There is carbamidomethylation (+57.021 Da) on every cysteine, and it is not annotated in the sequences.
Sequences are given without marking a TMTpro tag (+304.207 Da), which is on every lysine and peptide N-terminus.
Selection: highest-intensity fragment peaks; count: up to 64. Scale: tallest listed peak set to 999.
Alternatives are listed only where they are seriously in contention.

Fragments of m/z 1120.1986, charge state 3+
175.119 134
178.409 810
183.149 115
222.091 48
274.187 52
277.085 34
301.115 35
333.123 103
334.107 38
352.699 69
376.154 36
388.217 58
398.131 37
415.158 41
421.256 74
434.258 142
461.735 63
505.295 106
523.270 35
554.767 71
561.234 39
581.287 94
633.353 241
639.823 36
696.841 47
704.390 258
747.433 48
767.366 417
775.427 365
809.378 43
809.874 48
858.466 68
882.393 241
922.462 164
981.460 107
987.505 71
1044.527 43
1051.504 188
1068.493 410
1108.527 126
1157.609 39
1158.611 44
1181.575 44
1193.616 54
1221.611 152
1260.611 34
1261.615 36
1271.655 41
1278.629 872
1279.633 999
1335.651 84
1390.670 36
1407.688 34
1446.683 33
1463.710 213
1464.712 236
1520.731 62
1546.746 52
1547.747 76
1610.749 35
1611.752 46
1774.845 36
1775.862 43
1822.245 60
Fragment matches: y1 (175.119), y2 (274.187), y3 (421.256), y4 (581.287), y5 (767.366), y6 (882.393), y7 (981.460), y8 (1068.493), y9 (1181.575), y10 (1278.629), y10^2+ (639.823), y12 (1463.710), y13 (1610.749), b1 (434.258), b2 (505.295), b3 (633.353), b4 (704.390), b5 (775.427), b6 (922.462), b7 (1051.504), b8 (1108.527), b9 (1221.611), b10 (1335.651), b12 (1520.731), y10-H2O (1260.611), y12-NH3 (1446.683), y13-CH4SO (1546.746), b6-CH4SO (858.466), b7-CH4SO (987.505), b8-CH4SO (1044.527), b9-CH4SO (1157.609), b10-CH4SO (1271.655), a5 (747.433), a9 (1193.616), int M(+15.99)E (277.085), int GQD (301.115), int M(+15.99)GQ (333.123), int M(+15.99)EG (334.107), int DLM(+15.99) (376.154), int NGQD (415.158), b9-CH4SO isotope (1158.611), y10-H2O isotope (1261.615), y10 isotope (1279.633), y12 isotope (1464.712), y13-CH4SO isotope (1547.747), y13 isotope (1611.752)
Candidates, best first:
#1 EAQAAM(+15.99)EGLNGQDLM(+15.99)GQPISVDWCFVR, 99%
Modified residues: oxidation on M6 and oxidation on M15
Precursor error: -0.4 ppm
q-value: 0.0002
Protein match: RNA-binding protein 8A (RBM8A, Q9Y5S9)
Observed mass: 3357.574 Da

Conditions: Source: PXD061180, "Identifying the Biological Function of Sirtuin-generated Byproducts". The sample is from Homo sapiens. Sample details: strain: HCT116; material: cell lysate; extract: soluble fraction after 48-58 °C heat gradient; multiplexed treatments: water control, O-acetyl-ADP-ribose, ADP-ribose, nicotinamide, NAD, AMP (1 mM each). Proteins were cut into peptides with trypsin. Peptides were fragmented with HCD and the spectra were recorded on Orbitrap Fusion Lumos.